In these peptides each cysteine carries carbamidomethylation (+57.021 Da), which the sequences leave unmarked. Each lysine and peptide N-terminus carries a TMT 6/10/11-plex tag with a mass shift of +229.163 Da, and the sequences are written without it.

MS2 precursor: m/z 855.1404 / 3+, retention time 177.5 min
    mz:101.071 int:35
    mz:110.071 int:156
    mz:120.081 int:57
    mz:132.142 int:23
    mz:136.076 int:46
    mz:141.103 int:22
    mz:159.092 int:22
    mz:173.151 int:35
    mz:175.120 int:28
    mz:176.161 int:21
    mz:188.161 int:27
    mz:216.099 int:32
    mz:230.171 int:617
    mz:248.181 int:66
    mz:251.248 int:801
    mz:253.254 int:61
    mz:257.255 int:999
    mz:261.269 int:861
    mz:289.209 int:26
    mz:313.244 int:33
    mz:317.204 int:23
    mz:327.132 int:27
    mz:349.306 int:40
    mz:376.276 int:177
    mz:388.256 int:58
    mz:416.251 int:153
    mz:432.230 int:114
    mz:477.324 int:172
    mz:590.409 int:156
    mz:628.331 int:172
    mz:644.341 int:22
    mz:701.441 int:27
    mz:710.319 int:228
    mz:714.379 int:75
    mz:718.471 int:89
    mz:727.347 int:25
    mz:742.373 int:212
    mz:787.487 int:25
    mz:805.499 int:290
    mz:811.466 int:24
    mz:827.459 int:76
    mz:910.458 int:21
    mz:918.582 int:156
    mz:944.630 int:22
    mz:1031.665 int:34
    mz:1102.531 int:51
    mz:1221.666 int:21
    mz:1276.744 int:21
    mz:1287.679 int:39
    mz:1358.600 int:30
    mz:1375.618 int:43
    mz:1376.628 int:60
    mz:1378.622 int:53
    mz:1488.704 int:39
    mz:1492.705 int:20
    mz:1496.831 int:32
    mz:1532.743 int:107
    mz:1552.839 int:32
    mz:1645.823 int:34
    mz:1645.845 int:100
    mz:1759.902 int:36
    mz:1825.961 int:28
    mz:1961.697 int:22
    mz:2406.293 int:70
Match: SDYDKGYMNLLSQLTK
Match confidence: almost certain, 99%
Elemental formula: C106[13C]12H190N23[15N]3O34S; Monoisotopic mass: 2562.3972 Da; Precursor error: +0.8 ppm; Intensity explained: 34%; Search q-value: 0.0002; From protein: Glucosamine 6-phosphate N-acetyltransferase (MGAL_10B022082, A0A8B6DQR7); Residues: 56-71
Ion assignments: 101.07 (imm(Q)) | 136.08 (imm(Y)) | 230.17 (cleaved tag) | 289.21 (a(1)) | 317.20 (b(1)) | 376.28 (y(1)) | 432.23 (b(2)) | 477.32 (y(2)) | 590.41 (y(3)) | 644.34 (b(7)++) | 701.44 (y(4)-NH3) | 710.32 (b(4)) | 718.47 (y(4)) | 787.49 (y(5)-H2O) | 805.50 (y(5)) | 918.58 (y(6)) | 1031.67 (y(7)) | 1276.74 (y(9)) | 1287.68 (b(7)) | 1496.83 (y(11)) | 1532.74 (b(9)) | 1645.82 (b(10))

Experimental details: Sampled organism(s): Mytilus galloprovincialis. Sample details: run type: fraction series; material: gills; mixed conditions: control, solvent control (acetone) and TDCPP 10 µg/L at 7 and 28 days; extract: high pH reversed-phase peptide fraction; fraction: fraction 7. Peptides were produced with trypsin as the protease. These spectra were measured on LTQ Orbitrap Elite.